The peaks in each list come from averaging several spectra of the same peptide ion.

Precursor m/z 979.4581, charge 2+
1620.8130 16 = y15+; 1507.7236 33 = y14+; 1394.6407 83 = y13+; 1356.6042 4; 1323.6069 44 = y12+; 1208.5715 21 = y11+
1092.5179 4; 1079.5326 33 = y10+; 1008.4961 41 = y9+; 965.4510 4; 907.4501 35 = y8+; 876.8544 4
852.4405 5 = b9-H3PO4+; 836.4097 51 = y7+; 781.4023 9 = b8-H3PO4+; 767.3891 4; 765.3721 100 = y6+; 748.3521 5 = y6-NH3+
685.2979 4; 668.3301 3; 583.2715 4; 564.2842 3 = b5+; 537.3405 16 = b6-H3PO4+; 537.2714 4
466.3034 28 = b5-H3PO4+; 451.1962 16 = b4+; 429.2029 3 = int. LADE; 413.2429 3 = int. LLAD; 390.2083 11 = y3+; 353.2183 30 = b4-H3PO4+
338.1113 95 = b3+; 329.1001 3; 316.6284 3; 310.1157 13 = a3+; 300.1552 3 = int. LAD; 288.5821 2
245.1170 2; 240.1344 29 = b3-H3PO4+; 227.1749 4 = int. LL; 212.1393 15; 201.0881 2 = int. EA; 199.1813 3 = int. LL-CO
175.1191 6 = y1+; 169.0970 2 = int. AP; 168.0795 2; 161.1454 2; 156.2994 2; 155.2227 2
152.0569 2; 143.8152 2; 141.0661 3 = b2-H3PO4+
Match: S[+79.9663]AVLLADEATAAPMFTNR
Certainty: confident, 99%
Theoretical neutral mass: 1956.9016 Da | Cleavages seen: 12 of 17 | Protein's organism: Mus musculus

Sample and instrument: Organism(s): Mus musculus. Fragmentation was done with HCD.